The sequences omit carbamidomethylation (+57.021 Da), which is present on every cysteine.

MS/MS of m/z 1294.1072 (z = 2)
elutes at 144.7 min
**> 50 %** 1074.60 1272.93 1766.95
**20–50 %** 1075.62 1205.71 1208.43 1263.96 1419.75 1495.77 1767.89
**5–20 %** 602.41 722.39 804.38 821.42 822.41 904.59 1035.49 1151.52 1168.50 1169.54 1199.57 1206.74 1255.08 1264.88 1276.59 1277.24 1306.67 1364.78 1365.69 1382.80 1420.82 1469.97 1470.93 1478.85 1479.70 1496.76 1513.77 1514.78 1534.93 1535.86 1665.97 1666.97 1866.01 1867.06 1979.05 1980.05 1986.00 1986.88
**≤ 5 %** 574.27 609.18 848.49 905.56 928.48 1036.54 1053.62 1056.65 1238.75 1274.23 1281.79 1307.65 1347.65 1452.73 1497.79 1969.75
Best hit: [+43.0058]-EHSPDLVTMDITMPEMDGITALK, moderate
Peaks accounted for: y6 at 602.41; y8 at 848.49; y10 at 1074.60; y11 at 1205.71; y12 at 1306.67; y13 at 1419.75; y14 at 1534.93; y15 at 1665.97; y16 at 1766.95; y17 at 1866.01; y18 at 1979.05; y22(2+) at 1208.43; b5 at 609.18; b6 at 722.39; b7 at 821.42; b9 at 1053.62; b10 at 1168.50; b11 at 1281.79; b12 at 1382.80; b13 at 1513.77; b17 at 1986.00; y10-H2O at 1056.65; b7-NH3 at 804.38; b8-H2O at 904.59; b9-H2O at 1035.49; b10-NH3 at 1151.52; b12-H2O at 1364.78; b12-NH3 at 1365.69; b13-H2O at 1495.77; b7 isotope at 822.41; b8-H2O isotope at 905.56; y10 isotope at 1075.62; b10 isotope at 1169.54; y11 isotope at 1206.74; y12 isotope at 1307.65; y13 isotope at 1420.82; b13-H2O isotope at 1496.76; b13 isotope at 1514.78; y14 isotope at 1535.86; y15 isotope at 1666.97; y16 isotope at 1767.89; y17 isotope at 1867.06; y18 isotope at 1980.05; b17 isotope at 1986.88

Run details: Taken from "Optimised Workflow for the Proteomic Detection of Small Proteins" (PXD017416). The sample was sourced from Bacillus subtilis subsp. subtilis str. 168. Conditions of this sample: strain: 168 trp+; material: cells; extract: Lys-C digest; method: LTQ Orbitrap Elite, CID. The experiment used CID for fragmentation. The fragment scans are low resolution (about ±0.5 m/z).